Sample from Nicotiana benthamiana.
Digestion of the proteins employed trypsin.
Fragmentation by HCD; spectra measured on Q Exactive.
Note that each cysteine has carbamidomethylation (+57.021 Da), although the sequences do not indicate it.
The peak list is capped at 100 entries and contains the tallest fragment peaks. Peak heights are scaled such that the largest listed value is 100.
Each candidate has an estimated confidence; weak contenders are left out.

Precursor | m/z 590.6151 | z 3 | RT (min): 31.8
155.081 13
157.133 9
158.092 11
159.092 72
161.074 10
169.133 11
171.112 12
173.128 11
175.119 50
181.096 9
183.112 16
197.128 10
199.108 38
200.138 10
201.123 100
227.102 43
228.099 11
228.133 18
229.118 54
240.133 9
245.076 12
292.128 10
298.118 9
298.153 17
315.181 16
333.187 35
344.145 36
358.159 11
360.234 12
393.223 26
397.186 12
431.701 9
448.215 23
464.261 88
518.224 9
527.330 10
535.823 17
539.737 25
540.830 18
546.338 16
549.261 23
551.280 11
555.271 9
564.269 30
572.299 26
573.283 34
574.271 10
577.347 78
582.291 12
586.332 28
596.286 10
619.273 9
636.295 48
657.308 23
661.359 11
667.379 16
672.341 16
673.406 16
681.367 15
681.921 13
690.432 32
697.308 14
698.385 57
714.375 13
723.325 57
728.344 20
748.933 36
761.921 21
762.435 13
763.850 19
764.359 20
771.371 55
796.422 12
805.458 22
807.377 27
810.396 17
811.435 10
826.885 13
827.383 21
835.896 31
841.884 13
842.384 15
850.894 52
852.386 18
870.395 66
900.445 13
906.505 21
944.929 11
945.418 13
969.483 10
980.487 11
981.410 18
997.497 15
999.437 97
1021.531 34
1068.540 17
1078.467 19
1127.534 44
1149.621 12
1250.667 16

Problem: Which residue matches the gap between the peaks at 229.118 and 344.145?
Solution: Subtraction gives 115.027, which matches the residue mass of aspartate (D) (115.027).

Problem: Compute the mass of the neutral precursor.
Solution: Multiplying (m/z − 1.00728) by 3 gives a neutral mass of 1768.823 Da.

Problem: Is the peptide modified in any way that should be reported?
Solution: No, none to report.

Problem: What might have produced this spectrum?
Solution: VEDLWKEFSSTDSAR
Conf.: 99%

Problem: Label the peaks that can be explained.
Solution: y1-17 at 158.092, imm. W at 159.092, y1 at 175.119, a2 at 201.123, b2 at 229.118, int ED at 245.076, y3-18 at 315.181, y3 at 333.187, b3 at 344.145, int EDL at 358.159, y4 at 448.215, y5 at 549.261, y10^2 at 564.269, y6-17 at 619.273, y6 at 636.295, y11^2 at 657.308, y7 at 723.325, y13^2 at 771.371, y14-18^2 at 826.885, y14-18^2 iso1 at 827.383, y8-18 at 852.386, y8 at 870.395, b7 at 900.445, y9 at 999.437, y10 at 1127.534

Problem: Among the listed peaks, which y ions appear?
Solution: y1, y3, y4, y5, y6, y7, y8, y9, y10, y11 and y13.

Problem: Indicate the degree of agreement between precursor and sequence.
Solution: The calculated m/z is 590.6162, so the error is -1.9 ppm.

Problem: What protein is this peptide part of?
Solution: Probable nucleolar protein 5-2 (LOC104220418, A0A1U7VTB3, Nicotiana sylvestris), residues 25 to 39 (shared; other genes: 1).